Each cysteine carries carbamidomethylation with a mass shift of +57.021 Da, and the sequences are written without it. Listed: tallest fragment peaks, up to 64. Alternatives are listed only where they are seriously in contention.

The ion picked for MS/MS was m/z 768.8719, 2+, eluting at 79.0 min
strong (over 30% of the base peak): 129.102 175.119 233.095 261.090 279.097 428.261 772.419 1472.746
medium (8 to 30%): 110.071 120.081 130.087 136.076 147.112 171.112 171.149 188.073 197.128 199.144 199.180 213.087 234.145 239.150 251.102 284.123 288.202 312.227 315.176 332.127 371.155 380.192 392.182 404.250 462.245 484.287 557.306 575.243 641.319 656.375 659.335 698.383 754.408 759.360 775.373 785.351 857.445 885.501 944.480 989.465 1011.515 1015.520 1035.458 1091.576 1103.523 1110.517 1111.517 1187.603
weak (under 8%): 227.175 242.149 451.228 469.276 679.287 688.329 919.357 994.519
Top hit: MEANPDAYQIAVSK
Confidence in the match: 99%
Molecular formula: C66H105N17O23S
Monoisotopic mass: 1535.7290 Da
Intensity explained: 22%
Bonds covered: 7 of 13
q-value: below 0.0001
Neutral mass: 1535.729 Da
Fragment annotation:
  129.10 y1-H2O
  130.09 y1-NH3
  136.08 Y immonium
  147.11 y1
  233.10 a2
  234.15 y2
  261.09 b2
  332.13 b3
  404.25 y4
  994.52 y9
  1091.58 y10
  1187.60 y11-H2O

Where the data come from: Species sampled: Schistosoma mansoni. Sample details: material: male head; time: adult, 45 days after mouse infection; sex: male. Proteins were cut into peptides with trypsin.